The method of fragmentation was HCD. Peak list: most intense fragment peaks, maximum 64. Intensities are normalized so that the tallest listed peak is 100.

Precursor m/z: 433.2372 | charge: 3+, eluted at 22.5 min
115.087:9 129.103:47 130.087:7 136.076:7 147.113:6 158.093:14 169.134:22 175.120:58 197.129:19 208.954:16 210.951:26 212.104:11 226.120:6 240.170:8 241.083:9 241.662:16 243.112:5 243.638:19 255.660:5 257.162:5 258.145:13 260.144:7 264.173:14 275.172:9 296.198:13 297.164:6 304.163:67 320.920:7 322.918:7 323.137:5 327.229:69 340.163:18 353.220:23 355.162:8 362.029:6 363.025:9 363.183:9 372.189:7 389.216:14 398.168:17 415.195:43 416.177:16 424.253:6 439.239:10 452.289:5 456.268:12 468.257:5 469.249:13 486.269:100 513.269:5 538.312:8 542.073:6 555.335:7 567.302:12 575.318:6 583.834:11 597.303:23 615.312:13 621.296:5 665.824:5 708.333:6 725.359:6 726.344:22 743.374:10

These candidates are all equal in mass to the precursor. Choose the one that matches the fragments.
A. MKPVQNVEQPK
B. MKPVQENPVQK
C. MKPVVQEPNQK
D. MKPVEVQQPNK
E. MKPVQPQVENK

C, i.e. MKPVVQEPNQK. The matched b and y ions number 4 for A, 5 for B, 12 for C, 6 for D and 4 for E.

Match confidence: 99%
Fragment matches:
* 147.11 = y1+
* 275.17 = y2+
* 389.22 = y3+
* 486.27 = y4+
* 243.64 = y4++
* 615.31 = y5+
* 743.37 = y6+
* 372.19 = y6++
* 583.83 = y10++
* 260.14 = b2+
* 456.27 = b4+
* 555.34 = b5+
* 129.10 = y1-H2O+
* 130.09 = y1-NH3+
* 257.16 = y2-H2O+
* 258.15 = y2-NH3+
* 468.26 = y4-H2O+
* 597.30 = y5-H2O+
* 725.36 = y6-H2O+
* 726.34 = y6-NH3+
* 363.18 = y6-H2O++
* 575.32 = y10-NH3++
* 439.24 = b4-NH3+
* 538.31 = b5-NH3+
* 296.20 = internal-PVV
* 340.16 = internal-PNQ
* 355.16 = internal-QEP